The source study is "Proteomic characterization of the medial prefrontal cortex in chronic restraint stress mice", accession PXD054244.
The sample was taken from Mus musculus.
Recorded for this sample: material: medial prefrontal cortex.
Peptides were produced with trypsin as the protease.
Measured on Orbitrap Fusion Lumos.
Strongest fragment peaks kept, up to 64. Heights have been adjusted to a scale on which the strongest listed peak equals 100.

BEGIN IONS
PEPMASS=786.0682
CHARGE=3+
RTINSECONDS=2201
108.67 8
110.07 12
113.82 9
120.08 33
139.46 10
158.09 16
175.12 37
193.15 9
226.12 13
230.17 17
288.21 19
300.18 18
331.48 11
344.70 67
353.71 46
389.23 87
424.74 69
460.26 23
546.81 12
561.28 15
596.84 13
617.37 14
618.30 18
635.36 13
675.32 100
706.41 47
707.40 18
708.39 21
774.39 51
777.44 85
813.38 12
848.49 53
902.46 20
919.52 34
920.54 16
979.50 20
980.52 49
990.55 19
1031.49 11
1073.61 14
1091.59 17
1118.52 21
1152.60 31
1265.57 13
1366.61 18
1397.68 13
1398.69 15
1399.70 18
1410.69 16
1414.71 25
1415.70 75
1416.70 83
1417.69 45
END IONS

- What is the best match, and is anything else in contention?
  (tmtpro)-QTTAAAAATFSEQVGGGSGGAGR [99%]

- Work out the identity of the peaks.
  120.08: imm F
158.09: y1-NH3
175.12: y1
561.28: y7
618.30: y8
635.36: b3
675.32: y9
706.41: b4
774.39: y10
777.44: b5
848.49: b6
902.46: y11
919.52: b7
990.55: b8
1031.49: y12
1073.61: b9-H2O
1091.59: b9
1118.52: y13
1265.57: y14
1366.61: y15

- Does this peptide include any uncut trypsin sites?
  None.

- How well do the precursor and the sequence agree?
  With a calculated m/z of 786.0653, the error comes to +3.7 ppm.

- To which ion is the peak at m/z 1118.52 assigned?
  The ion observed at m/z 1118.52 is y13. It represents the last 13 residues (SEQVGGGSGGAGR), charge 1+.